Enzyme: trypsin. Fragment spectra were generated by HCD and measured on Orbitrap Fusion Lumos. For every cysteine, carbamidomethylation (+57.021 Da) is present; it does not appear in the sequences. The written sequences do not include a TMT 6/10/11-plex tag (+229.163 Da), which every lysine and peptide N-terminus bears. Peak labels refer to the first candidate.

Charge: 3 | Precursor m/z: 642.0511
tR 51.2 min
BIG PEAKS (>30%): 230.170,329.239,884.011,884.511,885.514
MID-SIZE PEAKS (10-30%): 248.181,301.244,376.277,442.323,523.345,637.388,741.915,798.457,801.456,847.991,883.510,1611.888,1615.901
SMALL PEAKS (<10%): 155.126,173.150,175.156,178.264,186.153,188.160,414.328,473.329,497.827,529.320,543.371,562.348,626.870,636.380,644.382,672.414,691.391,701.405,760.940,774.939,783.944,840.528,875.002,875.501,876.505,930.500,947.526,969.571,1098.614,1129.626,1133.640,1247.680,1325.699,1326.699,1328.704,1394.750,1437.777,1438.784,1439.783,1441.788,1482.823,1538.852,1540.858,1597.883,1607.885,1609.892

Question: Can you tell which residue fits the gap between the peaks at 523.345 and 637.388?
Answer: The interval measures 114.043 and matches asparagine (N), residue mass 114.043.

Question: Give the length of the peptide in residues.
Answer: 10 residues long.

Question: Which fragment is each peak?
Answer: 376.277: y1+, 523.345: y2+, 637.388: y3+, 497.827: y4++, 562.348: y5++, 626.870: y6++, 691.391: y7++, 1482.823: y8+, 741.915: y8++, 798.457: y9++, 329.239: b1+, 442.323: b2+, 543.371: b3+, 672.414: b4+, 801.456: b5+, 930.500: b6+, 644.382: b7++, 701.405: b8++, 774.939: b9++, 301.244: a1+, 414.328: a2+, 636.380: precursor-NH3+++, 230.170: intact tag

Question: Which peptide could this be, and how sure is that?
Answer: VITEEEKNFK
Estimated confidence: 0.99
Not ruled out: -

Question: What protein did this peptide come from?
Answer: Large ribosomal subunit protein eL13 (RPL13, Q9Z313), residues 168 to 177 (other genes whose proteins hold it: 3).

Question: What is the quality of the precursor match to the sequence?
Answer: Theory gives m/z 642.0501; the error is then +1.5 ppm.

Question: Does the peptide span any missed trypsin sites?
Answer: 1 missed, following K7.

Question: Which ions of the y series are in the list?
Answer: y1, y2, y3, y4, y5, y6, y7, y8 and y9.